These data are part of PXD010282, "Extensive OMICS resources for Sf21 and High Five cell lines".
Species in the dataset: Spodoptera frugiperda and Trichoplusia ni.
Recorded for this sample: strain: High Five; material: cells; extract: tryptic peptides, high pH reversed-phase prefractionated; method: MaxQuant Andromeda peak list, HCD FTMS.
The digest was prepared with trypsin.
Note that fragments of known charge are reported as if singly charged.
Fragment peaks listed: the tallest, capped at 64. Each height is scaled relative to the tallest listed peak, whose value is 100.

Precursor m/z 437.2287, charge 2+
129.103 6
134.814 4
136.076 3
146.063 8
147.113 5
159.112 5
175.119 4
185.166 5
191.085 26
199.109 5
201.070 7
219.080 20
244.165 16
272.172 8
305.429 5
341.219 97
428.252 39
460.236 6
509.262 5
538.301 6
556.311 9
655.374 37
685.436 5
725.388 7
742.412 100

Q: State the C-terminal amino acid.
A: Lysine, written K.

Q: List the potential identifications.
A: MSVQSPPK
Estimated confidence: high

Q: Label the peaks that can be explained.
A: 129.10 -> y_1-H2O, 147.11 -> y_1, 191.09 -> a_2, 201.07 -> b_2-H2O, 219.08 -> b_2, 244.17 -> y_2, 341.22 -> y_3, 428.25 -> y_4, 538.30 -> y_5-H2O, 556.31 -> y_5, 655.37 -> y_6, 725.39 -> y_7-NH3, 742.41 -> y_7